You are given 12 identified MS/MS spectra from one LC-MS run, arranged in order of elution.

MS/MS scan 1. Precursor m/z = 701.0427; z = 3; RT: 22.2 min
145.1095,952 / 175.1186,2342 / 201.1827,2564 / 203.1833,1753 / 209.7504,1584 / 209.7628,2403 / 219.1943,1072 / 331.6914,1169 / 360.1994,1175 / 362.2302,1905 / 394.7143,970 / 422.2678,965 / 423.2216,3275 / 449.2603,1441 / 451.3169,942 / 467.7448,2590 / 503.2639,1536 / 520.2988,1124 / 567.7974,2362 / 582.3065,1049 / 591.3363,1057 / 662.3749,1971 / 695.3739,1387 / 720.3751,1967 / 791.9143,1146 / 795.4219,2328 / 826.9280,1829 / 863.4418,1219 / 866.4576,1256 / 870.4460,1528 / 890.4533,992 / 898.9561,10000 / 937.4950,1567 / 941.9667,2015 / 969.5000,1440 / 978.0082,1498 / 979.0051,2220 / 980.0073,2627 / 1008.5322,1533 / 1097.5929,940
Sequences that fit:
#1 [iTRAQ8plex]-GSAAAGSGAAAAAAGGVGPNRR, 90%
Mass error: -1.4 ppm | Bond coverage: 7 of 21 | Source protein: RRM domain-containing protein (LOC123092575, A0A3B6ISA1) | Organism: Triticum aestivum | Precursor neutral mass: 2100.106 Da
Fragment matches: 175.1186 y1 +R; 720.3751 y17^2; 826.9280 y20^2 +AAA; 870.4460 y21^2 +S; 362.2302 b1 +[iTRAQ8plex]-G; 449.2603 b2 +S; 520.2988 b3 +A; 591.3363 b4 +A; 662.3749 b5 +A; 863.4418 b8 +GSG; 582.3065 y5-17; 795.4219 y8-17; 866.4576 y9-17; 937.4950 y10-17; 1008.5322 y11-17; 695.3739 prec-17^3

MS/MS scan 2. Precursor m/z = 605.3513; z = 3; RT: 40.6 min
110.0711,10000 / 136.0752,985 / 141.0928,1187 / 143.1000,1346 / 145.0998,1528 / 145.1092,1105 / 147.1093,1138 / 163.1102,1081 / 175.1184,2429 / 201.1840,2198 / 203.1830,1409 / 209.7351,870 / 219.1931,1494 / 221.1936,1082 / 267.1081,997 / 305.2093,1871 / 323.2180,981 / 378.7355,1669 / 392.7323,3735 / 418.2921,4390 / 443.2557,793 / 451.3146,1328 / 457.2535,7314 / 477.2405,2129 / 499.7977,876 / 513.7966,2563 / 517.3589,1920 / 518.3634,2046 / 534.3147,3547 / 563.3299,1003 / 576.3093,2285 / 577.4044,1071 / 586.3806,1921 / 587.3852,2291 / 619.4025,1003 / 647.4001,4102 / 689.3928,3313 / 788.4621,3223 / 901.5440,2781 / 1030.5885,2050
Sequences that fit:
#1 [iTRAQ8plex]-TQIHEIVLVGGSTR, 99%
Mass error: -2.4 ppm | Bond coverage: 9 of 13 | Precursor neutral mass: 1813.032 Da
Fragment matches: 175.1184 y1 +R; 477.2405 y5; 576.3093 y6 +V; 689.3928 y7 +L; 788.4621 y8 +V; 901.5440 y9 +I; 1030.5885 y10 +E; 534.3147 b2 +[iTRAQ8plex]-TQ; 647.4001 b3 +I; 392.7323 b4^2 +H; 457.2535 b5^2 +E; 513.7966 b6^2 +I; 563.3299 b7^2 +V; 619.4025 a3; 267.1081 internal HE; 110.0711 imm(H); 305.2093 intact tag

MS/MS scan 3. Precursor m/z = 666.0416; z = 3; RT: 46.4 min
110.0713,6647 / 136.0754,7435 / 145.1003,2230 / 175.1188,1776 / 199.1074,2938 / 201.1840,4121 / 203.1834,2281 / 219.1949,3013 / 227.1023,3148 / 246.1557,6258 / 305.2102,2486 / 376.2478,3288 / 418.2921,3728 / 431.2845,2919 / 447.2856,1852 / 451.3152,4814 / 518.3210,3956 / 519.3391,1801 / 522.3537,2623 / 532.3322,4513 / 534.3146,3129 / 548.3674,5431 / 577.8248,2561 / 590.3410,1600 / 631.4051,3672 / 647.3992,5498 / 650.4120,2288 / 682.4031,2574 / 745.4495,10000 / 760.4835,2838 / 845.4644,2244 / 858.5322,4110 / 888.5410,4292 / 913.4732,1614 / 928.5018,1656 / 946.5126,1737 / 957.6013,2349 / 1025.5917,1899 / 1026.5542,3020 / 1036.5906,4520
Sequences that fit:
#1 [iTRAQ8plex]-ASALIQHEFM[Oxidation]PK[iTRAQ8plex], 99%
Mass error: -2.2 ppm | Bond coverage: 9 of 11 | Precursor neutral mass: 1995.103 Da
Fragment matches: 451.3152 y1 +K[iTRAQ8plex]; 548.3674 y2 +P; 376.2478 b1 +[iTRAQ8plex]-A; 534.3146 b3 +SA; 647.3992 b4 +L; 760.4835 b5 +I; 888.5410 b6 +Q; 1025.5917 b7 +H; 577.8248 b8^2 +E; 110.0713 imm(H); 305.2102 intact tag
Apparently also in the isolation window: [iTRAQ8plex]-AAALNIVPTSTGAAK[iTRAQ8plex] (3+), giving 447.2856 b2; 518.3210 b3; 522.3537 y2; 631.4051 b4; 650.4120 y4; 745.4495 b5; 858.5322 b6; 957.6013 b7; 1036.5906 y8

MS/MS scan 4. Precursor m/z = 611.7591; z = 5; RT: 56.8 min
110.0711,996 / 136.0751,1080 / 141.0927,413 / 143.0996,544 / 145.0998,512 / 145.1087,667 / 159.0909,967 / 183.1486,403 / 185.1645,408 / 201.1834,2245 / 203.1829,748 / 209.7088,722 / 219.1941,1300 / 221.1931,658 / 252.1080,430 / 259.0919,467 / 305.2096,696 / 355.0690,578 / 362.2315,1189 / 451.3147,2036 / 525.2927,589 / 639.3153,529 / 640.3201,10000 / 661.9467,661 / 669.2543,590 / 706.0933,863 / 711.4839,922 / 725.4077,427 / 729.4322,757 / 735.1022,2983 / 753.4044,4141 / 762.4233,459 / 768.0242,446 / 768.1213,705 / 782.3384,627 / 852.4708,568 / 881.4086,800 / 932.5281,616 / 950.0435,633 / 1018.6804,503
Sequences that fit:
#1 [iTRAQ8plex]-GYDIVSGGTDNHLVLVNLK[iTRAQ8plex]K[iTRAQ8plex], 99%
Mass error: -1.6 ppm | Bond coverage: 10 of 19 | Precursor neutral mass: 3053.759 Da
Fragment matches: 451.3147 y1 +K[iTRAQ8plex]; 661.9467 y6^2; 711.4839 y7^2 +V; 768.0242 y8^2 +L; 706.0933 y14^3; 735.1022 y15^3 +S; 768.1213 y16^3 +V; 362.2315 b1 +[iTRAQ8plex]-G; 525.2927 b2 +Y; 640.3201 b3 +D; 753.4044 b4 +I; 852.4708 b5 +V; 725.4077 a4; 252.1080 internal NH; 110.0711 imm(H); 136.0751 imm(Y); 305.2096 intact tag

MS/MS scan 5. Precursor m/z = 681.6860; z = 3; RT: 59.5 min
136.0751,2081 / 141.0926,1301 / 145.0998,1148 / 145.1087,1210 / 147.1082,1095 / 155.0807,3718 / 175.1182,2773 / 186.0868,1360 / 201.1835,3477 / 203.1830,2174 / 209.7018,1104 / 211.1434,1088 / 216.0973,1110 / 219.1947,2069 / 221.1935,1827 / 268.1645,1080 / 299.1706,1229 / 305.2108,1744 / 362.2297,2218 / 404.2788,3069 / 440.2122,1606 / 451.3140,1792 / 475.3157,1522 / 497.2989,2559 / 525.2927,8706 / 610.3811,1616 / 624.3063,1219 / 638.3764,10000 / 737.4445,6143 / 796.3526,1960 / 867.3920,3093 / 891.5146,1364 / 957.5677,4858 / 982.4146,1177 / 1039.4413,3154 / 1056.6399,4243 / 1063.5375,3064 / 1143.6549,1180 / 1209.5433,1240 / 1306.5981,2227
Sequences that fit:
#1 [iTRAQ8plex]-GYIVPGLGDAGDRSFNT, 99%
Mass error: -0.7 ppm | Bond coverage: 11 of 16 | Precursor neutral mass: 2042.036 Da
Fragment matches: 624.3063 y5; 796.3526 y7 +GD; 867.3920 y8 +A; 982.4146 y9 +D; 1039.4413 y10 +G; 1209.5433 y12 +GL; 1306.5981 y13 +P; 362.2297 b1 +[iTRAQ8plex]-G; 525.2927 b2 +Y; 638.3764 b3 +I; 737.4445 b4 +V; 891.5146 b6 +PG; 216.0973 y2-18; 497.2989 a2; 610.3811 a3; 155.0807 internal PG; 268.1645 internal PGL; 440.2122 internal PGLGD; 136.0751 imm(Y); 305.2108 intact tag

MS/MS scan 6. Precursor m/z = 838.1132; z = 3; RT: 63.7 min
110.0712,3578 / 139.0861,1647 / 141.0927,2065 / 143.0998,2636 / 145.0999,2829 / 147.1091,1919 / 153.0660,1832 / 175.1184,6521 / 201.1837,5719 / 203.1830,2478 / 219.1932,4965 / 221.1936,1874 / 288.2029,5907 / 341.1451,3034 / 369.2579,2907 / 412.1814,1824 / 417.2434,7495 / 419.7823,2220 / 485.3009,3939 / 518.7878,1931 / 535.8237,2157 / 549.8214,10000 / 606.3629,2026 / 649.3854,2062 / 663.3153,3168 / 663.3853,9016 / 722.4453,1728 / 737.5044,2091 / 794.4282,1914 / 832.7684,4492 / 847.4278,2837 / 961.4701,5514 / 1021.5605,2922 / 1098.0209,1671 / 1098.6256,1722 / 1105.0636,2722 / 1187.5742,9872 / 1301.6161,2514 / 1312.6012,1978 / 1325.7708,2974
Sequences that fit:
#1 [iTRAQ8plex]-K[iTRAQ8plex]TMEINPENAIMDELR, 99%
Mass error: -4.3 ppm | Bond coverage: 12 of 15 | Precursor neutral mass: 2511.318 Da
Fragment matches: 175.1184 y1 +R; 288.2029 y2 +L; 417.2434 y3 +E; 663.3153 y5 +MD; 847.4278 y7 +AI; 961.4701 y8 +N; 1187.5742 y10 +PE; 1301.6161 y11 +N; 737.5044 b1 +[iTRAQ8plex]-K[iTRAQ8plex]; 369.2579 b1^2; 419.7823 b2^2 +T; 485.3009 b3^2 +M; 1098.6256 b4 +E; 549.8214 b4^2; 606.3629 b5^2 +I; 1325.7708 b6 +N; 663.3853 b6^2; 341.1451 internal NPE; 412.1814 internal PENA

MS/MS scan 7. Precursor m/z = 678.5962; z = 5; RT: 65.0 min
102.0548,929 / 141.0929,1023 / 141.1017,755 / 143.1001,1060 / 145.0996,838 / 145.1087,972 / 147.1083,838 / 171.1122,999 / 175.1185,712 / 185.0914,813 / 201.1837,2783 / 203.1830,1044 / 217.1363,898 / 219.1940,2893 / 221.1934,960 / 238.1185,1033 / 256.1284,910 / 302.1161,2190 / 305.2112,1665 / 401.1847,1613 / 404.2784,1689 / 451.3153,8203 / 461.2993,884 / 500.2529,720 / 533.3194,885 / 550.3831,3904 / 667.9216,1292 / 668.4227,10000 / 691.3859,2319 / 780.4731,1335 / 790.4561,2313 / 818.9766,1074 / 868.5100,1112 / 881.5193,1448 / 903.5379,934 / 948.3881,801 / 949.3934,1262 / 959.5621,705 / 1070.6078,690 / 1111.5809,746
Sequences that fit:
#1 [iTRAQ8plex]-VETGVIK[iTRAQ8plex]PGM[Oxidation]VVTFGPTGLTTEVK[iTRAQ8plex], 95%
Mass error: -0.3 ppm | Bond coverage: 13 of 23 | Precursor neutral mass: 3387.945 Da
Fragment matches: 451.3153 y1 +K[iTRAQ8plex]; 550.3831 y2 +V; 780.4731 y4 +TE; 881.5193 y5 +T; 404.2784 b1 +[iTRAQ8plex]-V; 533.3194 b2 +E; 691.3859 b4 +TG; 790.4561 b5 +V; 903.5379 b6 +I; 668.4227 b7^2 +K[iTRAQ8plex]; 818.9766 b10^2 +PGM[Oxidation]; 868.5100 b11^2 +V; 1070.6078 b15^2; 959.5621 b13-18^2; 171.1122 internal GL; 238.1185 internal GPT-18; 256.1284 internal GPT; 302.1161 internal PGM[Oxidation]; 401.1847 internal PGM[Oxidation]V; 500.2529 internal PGM[Oxidation]VV; 102.0548 imm(E); 305.2112 intact tag

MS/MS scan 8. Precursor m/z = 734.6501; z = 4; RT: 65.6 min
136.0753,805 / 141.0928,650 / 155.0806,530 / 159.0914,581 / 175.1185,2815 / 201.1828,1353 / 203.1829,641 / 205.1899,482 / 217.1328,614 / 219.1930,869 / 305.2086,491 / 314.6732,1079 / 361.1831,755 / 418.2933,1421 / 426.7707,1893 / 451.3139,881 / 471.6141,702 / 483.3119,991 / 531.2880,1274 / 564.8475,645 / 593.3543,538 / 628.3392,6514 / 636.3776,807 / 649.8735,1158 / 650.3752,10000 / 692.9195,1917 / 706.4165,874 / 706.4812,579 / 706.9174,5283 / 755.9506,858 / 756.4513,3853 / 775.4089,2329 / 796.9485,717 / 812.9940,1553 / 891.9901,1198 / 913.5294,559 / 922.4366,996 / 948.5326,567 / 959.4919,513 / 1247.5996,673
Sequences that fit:
#1 [iTRAQ8plex]-K[iTRAQ8plex]DLYGNIVLSGGSTM[Oxidation]FPGIADR, 99%
Mass error: -0.7 ppm | Bond coverage: 15 of 21 | Precursor neutral mass: 2934.571 Da
Fragment matches: 175.1185 y1 +R; 361.1831 y3 +AD; 531.2880 y5 +GI; 628.3392 y6 +P; 314.6732 y6^2; 775.4089 y7 +F; 922.4366 y8 +M[Oxidation]; 426.7707 b2^2 +[iTRAQ8plex]-K[iTRAQ8plex]D; 483.3119 b3^2 +L; 564.8475 b4^2 +Y; 593.3543 b5^2 +G; 650.3752 b6^2 +N; 706.9174 b7^2 +I; 756.4513 b8^2 +V; 812.9940 b9^2 +L; 913.5294 b12^2 +SGG; 959.4919 y9-64; 1247.5996 y13-64; 948.5326 b13-17^2; 155.0806 internal PG; 136.0753 imm(Y); 305.2086 intact tag

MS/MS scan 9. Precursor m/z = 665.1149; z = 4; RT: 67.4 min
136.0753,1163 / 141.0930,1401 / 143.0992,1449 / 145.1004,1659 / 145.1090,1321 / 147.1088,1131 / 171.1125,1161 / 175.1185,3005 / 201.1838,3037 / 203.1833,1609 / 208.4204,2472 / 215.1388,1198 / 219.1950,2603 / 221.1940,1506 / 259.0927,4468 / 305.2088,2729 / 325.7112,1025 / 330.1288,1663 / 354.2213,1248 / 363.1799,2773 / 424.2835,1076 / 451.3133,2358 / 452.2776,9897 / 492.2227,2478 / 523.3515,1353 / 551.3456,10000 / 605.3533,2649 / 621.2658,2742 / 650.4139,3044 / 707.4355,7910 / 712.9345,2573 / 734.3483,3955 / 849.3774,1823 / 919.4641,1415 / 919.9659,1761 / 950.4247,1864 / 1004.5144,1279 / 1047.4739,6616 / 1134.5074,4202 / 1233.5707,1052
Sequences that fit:
#1 [iTRAQ8plex]-FVVGLGDK[iTRAQ8plex]VSPTDIEEGMR, 99%
Mass error: -1.9 ppm | Bond coverage: 15 of 18 | Precursor neutral mass: 2656.430 Da
Fragment matches: 175.1185 y1 +R; 363.1799 y3 +GM; 492.2227 y4 +E; 621.2658 y5 +E; 734.3483 y6 +I; 849.3774 y7 +D; 950.4247 y8 +T; 1047.4739 y9 +P; 1134.5074 y10 +S; 1233.5707 y11 +V; 919.4641 y14^2 +GDK[iTRAQ8plex]; 1004.5144 y16^2 +GL; 452.2776 b1 +[iTRAQ8plex]-F; 551.3456 b2 +V; 650.4139 b3 +V; 707.4355 b4 +G; 712.9345 b8^2; 424.2835 a1; 523.3515 a2; 171.1125 internal GL; 259.0927 internal EE; 605.3533 internal GDK[iTRAQ8plex]; 919.9659 y14^2 isotope

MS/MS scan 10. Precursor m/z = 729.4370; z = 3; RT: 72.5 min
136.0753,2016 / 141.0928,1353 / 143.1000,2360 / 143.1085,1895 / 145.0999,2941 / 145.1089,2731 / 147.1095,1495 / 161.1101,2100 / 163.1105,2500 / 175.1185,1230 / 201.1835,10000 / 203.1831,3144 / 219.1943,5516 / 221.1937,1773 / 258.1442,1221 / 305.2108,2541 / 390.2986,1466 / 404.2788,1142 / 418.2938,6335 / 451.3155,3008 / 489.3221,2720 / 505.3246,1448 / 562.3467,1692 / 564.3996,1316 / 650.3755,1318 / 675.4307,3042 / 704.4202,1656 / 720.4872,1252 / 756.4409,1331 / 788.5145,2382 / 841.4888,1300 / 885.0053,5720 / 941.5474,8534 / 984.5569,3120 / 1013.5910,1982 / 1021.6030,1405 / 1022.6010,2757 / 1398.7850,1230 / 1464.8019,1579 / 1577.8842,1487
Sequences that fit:
#1 [iTRAQ8plex]-ISGLIYEETRGVLK[iTRAQ8plex], 99%
Mass error: -1.8 ppm | Bond coverage: 9 of 13 | Precursor neutral mass: 2185.289 Da
Fragment matches: 451.3155 y1 +K[iTRAQ8plex]; 564.3996 y2 +L; 720.4872 y4 +GV; 489.3221 y6^2 +TR; 1398.7850 y9 +YEE; 756.4409 y10^2 +I; 841.4888 y12^2 +GL; 885.0053 y13^2 +S; 418.2938 b1 +[iTRAQ8plex]-I; 505.3246 b2 +S; 562.3467 b3 +G; 675.4307 b4 +L; 788.5145 b5 +I; 390.2986 a1; 258.1442 internal SGL; 136.0753 imm(Y); 305.2108 intact tag

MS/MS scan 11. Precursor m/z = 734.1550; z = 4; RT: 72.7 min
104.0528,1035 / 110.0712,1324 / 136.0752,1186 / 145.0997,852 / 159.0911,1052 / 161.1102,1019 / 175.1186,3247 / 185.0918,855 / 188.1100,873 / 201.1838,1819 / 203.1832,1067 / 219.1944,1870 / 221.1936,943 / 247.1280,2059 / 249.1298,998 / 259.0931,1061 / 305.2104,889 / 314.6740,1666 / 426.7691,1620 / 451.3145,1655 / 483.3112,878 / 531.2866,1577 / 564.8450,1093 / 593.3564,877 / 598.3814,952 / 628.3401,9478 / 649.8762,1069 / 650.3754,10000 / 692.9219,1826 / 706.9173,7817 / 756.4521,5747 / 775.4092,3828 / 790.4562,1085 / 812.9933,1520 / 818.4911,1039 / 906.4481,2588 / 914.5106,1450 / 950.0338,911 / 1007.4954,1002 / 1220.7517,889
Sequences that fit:
#1 [iTRAQ8plex]-K[iTRAQ8plex]DLYGNIVLSGGTTMFPGIADR, 99%
Mass error: -1.1 ppm | Bond coverage: 14 of 21 | Precursor neutral mass: 2932.591 Da
Fragment matches: 175.1186 y1 +R; 531.2866 y5; 628.3401 y6 +P; 314.6740 y6^2; 775.4092 y7 +F; 906.4481 y8 +M; 1007.4954 y9 +T; 426.7691 b2^2 +[iTRAQ8plex]-K[iTRAQ8plex]D; 483.3112 b3^2 +L; 564.8450 b4^2 +Y; 593.3564 b5^2 +G; 650.3754 b6^2 +N; 706.9173 b7^2 +I; 756.4521 b8^2 +V; 812.9933 b9^2 +L; 104.0528 imm(M); 136.0752 imm(Y); 305.2104 intact tag

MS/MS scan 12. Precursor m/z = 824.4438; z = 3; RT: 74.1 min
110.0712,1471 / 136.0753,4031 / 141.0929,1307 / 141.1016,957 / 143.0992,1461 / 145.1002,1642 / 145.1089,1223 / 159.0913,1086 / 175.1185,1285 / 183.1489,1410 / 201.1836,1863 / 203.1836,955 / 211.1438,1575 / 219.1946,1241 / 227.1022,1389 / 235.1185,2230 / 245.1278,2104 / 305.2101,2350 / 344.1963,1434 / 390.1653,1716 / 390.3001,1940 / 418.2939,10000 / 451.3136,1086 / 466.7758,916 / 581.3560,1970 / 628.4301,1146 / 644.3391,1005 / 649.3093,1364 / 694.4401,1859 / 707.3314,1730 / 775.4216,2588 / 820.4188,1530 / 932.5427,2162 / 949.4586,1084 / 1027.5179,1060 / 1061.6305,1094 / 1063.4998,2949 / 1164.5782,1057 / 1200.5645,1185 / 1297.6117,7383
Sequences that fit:
#1 [iTRAQ8plex]-IPLFSAAGLPHNEIAAQIC[Methylthio]R, 99%
Mass error: -1.5 ppm | Bond coverage: 10 of 19 | Precursor neutral mass: 2470.310 Da
Fragment matches: 175.1185 y1 +R; 707.3314 y6; 820.4188 y7 +I; 949.4586 y8 +E; 1063.4998 y9 +N; 1200.5645 y10 +H; 1297.6117 y11 +P; 649.3093 y11^2; 1027.5179 y19^2; 418.2939 b1 +[iTRAQ8plex]-I; 628.4301 b3 +PL; 1061.6305 b8; 390.3001 a1; 183.1489 internal PL-28; 211.1438 internal PL; 235.1185 internal PH; 110.0712 imm(H); 305.2101 intact tag

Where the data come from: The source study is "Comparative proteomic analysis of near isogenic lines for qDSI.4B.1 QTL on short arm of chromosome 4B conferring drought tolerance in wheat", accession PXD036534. The analysed material came from Triticum aestivum. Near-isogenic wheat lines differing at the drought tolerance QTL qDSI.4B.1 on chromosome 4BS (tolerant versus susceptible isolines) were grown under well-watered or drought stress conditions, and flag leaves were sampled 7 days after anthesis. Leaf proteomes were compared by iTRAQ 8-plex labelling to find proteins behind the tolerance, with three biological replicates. Enzyme used for proteolysis: trypsin. For these measurements the instrument was Q Exactive HF.